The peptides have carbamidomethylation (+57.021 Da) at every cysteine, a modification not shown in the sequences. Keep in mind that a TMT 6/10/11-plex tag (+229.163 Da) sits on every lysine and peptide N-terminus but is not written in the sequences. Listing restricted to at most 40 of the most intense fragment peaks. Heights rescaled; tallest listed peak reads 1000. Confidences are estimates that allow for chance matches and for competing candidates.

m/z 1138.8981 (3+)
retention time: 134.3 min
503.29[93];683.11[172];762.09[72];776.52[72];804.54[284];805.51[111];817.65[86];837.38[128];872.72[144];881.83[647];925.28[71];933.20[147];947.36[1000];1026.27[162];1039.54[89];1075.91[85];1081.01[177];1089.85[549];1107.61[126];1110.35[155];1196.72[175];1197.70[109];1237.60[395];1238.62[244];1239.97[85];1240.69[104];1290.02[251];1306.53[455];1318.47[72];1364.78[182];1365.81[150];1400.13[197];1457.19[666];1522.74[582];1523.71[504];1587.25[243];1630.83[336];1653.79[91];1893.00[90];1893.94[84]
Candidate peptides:
1. RPSYAPPPTPAPATQMPSTPGFVGYNPYSH (0.90)
Calculated monoisotopic mass: 3413.6706 Da | Error: +0.6 ppm | Share of listed intensity explained: 91% | Bond coverage: 13 of 29 | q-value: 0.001 | Protein's organism: Homo sapiens | Observed mass: 3413.672 Da | Peptide ends: one end was not made by the enzyme
Peak identities:
503.29[93] = y4;683.11[172] = b11 2+;762.09[72] = y14 2+;776.52[72] = a5;804.54[284] = b5;805.51[111] = b5 13C;817.65[86] = b14 2+;837.38[128] = y7;872.72[144] = b15-H2O 2+;881.83[647] = b15 2+;925.28[71] = unknown;933.20[147] = y17-H2O 2+;947.36[1000] = b16 2+;1026.27[162] = y19 2+;1039.54[89] = unknown;1075.91[85] = unknown;1081.01[177] = b19-H2O 2+ or b19-NH3 2+;1089.85[549] = b19 2+;1107.61[126] = unknown;1110.35[155] = y21 2+;1196.72[175] = b9;1197.70[109] = b9 13C;1237.60[395] = y11;1238.62[244] = y11 13C;1239.97[85] = b22 2+;1240.69[104] = unknown;1290.02[251] = b23 2+;1306.53[455] = y25 2+;1318.47[72] = b24 2+;1364.78[182] = b11;1365.81[150] = b11 13C;1400.13[197] = b25 2+;1457.19[666] = b26 2+;1522.74[582] = y14;1523.71[504] = y14 13C;1587.25[243] = b28 2+;1630.83[336] = unknown;1653.79[91] = y15;1893.00[90] = b16;1893.94[84] = b16 13C

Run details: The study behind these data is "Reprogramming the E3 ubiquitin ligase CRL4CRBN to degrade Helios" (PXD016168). Organism of origin: Homo sapiens. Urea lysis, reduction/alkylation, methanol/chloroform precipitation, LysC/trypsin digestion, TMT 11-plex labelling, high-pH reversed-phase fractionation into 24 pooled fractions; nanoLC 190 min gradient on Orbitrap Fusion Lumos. Conditions of this sample: run type: fraction series; strain: Jurkat; material: cells; health: T-cell acute lymphoblastic leukemia cell line; time: 4 hours; tmt channels: vehicle (DMSO) x3, ALV1 1 µM, ALV2 1 µM; fraction: 10. Proteolysis: trypsin. Instrument and fragmentation method: Orbitrap Fusion Lumos, CID. Low-resolution MS/MS; allow 0.5 m/z on fragment masses.